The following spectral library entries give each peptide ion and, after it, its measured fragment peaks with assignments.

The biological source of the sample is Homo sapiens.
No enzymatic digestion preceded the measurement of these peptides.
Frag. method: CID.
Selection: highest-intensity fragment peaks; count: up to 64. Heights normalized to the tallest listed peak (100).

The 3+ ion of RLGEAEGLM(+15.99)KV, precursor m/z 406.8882
#1 151.1262  11
#2 166.0527  3
#3 170.1534  2
#4 178.2510  41
#5 201.0866  3
#6 226.1612  4
#7 227.1693  4
#8 233.6732  6
#9 246.1803  3 y2
#10 254.1609  2
#11 263.0691  9
#12 264.1494  4 b5²⁺
#13 268.1760  7
#14 281.0794  4
#15 282.1642  26 y5²⁺
#16 284.1853  8
#17 298.1823  4
#18 302.1953  9
#19 312.1551  4
#20 313.7039  2
#21 319.6651  5 b6-H2O²⁺
#22 328.6712  24 b6²⁺
#23 334.7271  100
#24 337.6806  5 y6-H2O²⁺
#25 346.6844  5 y6²⁺
#26 347.7216  5
#27 357.1820  13 b7²⁺
#28 357.8769  6
#29 363.8800  22
#30 367.8621  6
#31 373.8507  15
#32 374.5414  8
#33 376.7557  34
#34 380.2164  26
#35 385.5528  7 precursor-CH4SO³⁺
#36 386.2193  19
#37 391.5529  36
#38 393.2158  19 y3
#39 412.7424  2
#40 413.7241  8 b8²⁺
#41 421.2555  13
#42 438.2505  8
#43 454.2324  13
#44 456.2557  14 b4
#45 462.2775  2
#46 470.7892  41
#47 477.2658  19
#48 480.7958  4
#49 482.7881  7
#50 487.2396  5 b9²⁺
#51 494.7930  16
#52 506.3020  9 y4
#53 511.7468  8
#54 527.2932  18 b5
#55 528.3027  52
#56 536.3099  2
#57 542.2823  6 b10-H2O²⁺
#58 543.7702  10
#59 545.3174  12
#60 551.2889  38 b10²⁺
#61 560.2726  75
#62 563.3214  37 y5
#63 585.3738  10
#64 656.3367  14 b6
How sure: 99%

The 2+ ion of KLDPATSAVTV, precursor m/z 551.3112
#1 151.1288  34
#2 178.2483  100
#3 178.2583  22
#4 219.1336  21 y2
#5 221.0843  4
#6 231.1704  4
#7 245.1853  10
#8 304.1325  4
#9 328.2225  18
#10 357.2128  9 b3
#11 359.2641  3
#12 370.1214  5
#13 436.2075  4
#14 442.2487  5 b9²⁺
#15 453.7425  18
#16 458.7439  14
#17 463.2308  5
#18 471.7415  26
#19 472.2503  6
#20 476.2701  4 y5
#21 476.7318  20
#22 477.2275  17
#23 483.2700  5
#24 483.7663  8 b10-H2O²⁺
#25 485.7391  89
#26 492.2699  3
#27 492.7720  65 b10²⁺
#28 494.2948  3
#29 502.7730  4
#30 509.7686  14
#31 510.7693  72
#32 518.8377  4
#33 519.2887  21
#34 528.2869  15
#35 528.7812  4
#36 530.7494  3
#37 532.7396  20
#38 532.8447  3
#39 533.3022  19
#40 533.4969  3
#41 533.7341  9
#42 533.7683  10
#43 534.1918  3
#44 541.8134  4
#45 568.7037  3
#46 569.7067  4
#47 626.3521  5 b6
#48 667.3517  14
#49 694.3103  4
#50 713.3858  5 b7
#51 724.3785  5
#52 745.4076  11 y8
#53 769.4456  24
#54 773.3699  21
#55 824.3499  3
#56 841.3760  9
#57 842.3539  7
#58 849.4097  4
#59 857.3699  25
#60 871.4080  16
#61 883.4862  63 b9
#62 919.4437  4
#63 970.4570  60
#64 984.5367  10 b10
How sure: 99%

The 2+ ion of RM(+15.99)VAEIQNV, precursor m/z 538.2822
#1 151.1287  31
#2 178.2494  97
#3 178.2593  11
#4 232.1288  21 y2
#5 280.0958  13
#6 281.0512  13
#7 282.0507  4
#8 283.0487  13
#9 299.0611  14
#10 301.0592  13
#11 342.1768  5 y3-H2O
#12 356.1273  11
#13 360.1873  17 y3
#14 407.7186  5
#15 408.1564  3
#16 408.2198  23
#17 415.7126  4
#18 422.7214  13 b7²⁺
#19 446.2356  8
#20 463.7369  4
#21 465.7426  11
#22 470.1699  10
#23 471.2283  20 b8-NH3²⁺
#24 472.7397  20
#25 473.2726  20 y4
#26 474.2460  16 b4
#27 479.7416  100 b8²⁺
#28 481.2548  79
#29 505.1051  66
#30 515.2812  11
#31 515.7725  37
#32 517.2460  5
#33 519.8422  8
#34 520.1395  4
#35 520.2487  3
#36 520.2874  9
#37 520.6938  17
#38 520.7370  10
#39 520.7736  11
#40 521.1373  66
#41 521.2661  10
#42 528.7764  3
#43 556.7031  11
#44 563.3273  4
#45 587.3314  4
#46 589.2286  4
#47 603.2910  40 b5
#48 606.2526  15
#49 635.3699  4
#50 650.2612  5
#51 658.3292  4
#52 659.3336  4
#53 668.2715  11
#54 701.3821  4
#55 716.3743  45 b6
#56 720.3018  4
#57 764.4124  12
#58 796.3276  11
#59 830.4199  4
#60 844.4335  80 b7
#61 857.4912  3
#62 910.3701  4
#63 958.4790  3 b8
#64 959.4633  11
How sure: 99%